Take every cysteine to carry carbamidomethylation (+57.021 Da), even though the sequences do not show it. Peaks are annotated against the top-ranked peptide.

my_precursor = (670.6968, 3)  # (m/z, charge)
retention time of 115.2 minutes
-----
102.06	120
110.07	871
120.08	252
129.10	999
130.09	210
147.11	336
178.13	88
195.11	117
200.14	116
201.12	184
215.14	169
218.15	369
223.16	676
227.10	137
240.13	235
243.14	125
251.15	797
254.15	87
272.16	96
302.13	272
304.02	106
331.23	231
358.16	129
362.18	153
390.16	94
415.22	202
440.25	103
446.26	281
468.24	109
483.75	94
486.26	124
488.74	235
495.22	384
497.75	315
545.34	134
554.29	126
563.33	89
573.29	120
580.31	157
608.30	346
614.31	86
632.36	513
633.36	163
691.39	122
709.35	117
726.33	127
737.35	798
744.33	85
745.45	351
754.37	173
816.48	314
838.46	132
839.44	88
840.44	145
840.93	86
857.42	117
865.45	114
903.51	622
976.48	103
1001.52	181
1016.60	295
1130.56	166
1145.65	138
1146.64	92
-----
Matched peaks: 147.11 y1 +K, 218.15 y2 +A, 331.23 y3 +I, 446.26 y4 +D, 545.34 y5 +V, 632.36 y6 +S, 745.45 y7 +I, 816.48 y8 +A, 903.51 y9 +S, 1016.60 y10 +L, 1145.65 y11 +E, 251.15 b2 +HL, 495.22 b4 +ED, 608.30 b5 +L, 737.35 b6 +E, 865.45 b7 +K, 497.75 b8++ +E, 554.29 b9++ +L, 840.44 b15++, 129.10 y1-H2O, 130.09 y1-NH3, 200.14 y2-H2O, 201.12 y2-NH3, 362.18 b3-H2O, 976.48 b8-H2O, 488.74 b8-H2O++, 223.16 a2, 580.31 a5, 709.35 a6, 215.14 internal-LE-CO, 243.14 internal-LE, 254.15 internal-LSA-H2O, 272.16 internal-LSA, 302.13 internal-SVD, 358.16 internal-LED, 415.22 internal-ISVD, 486.26 internal-DLEK, 102.06 imm E, 110.07 imm H
Ranking:
1) HLEDLEKELSAISVDIAK (prob. 0.99)
PTMs: none
Elemental formula: C88H148N22O31
Theoretical neutral mass: 2009.0681 Da
Error: +0.2 ppm
Bonds covered: 15 of 17
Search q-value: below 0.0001
Source protein: Flagellar assembly protein FliH (fliH, A0AAI8MKX2)
Position in protein: 169-186
Species: Helicobacter cinaedi
Neutral mass: 2009.069 Da
Residues whose order the peaks leave open: H1-L2, E3-D4
Probable second peptide in the scan: IPEYFQFLAGR (2+), giving 691.39 y6, 838.46 y7, 1001.52 y8, 1130.56 y9

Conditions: Sample origin: Helicobacter cinaedi CCUG 18818 = ATCC BAA-847. The sample: strain: ATCC BAA-847. Protease used: trypsin. Tandem mass spectra were obtained on Q Exactive HF.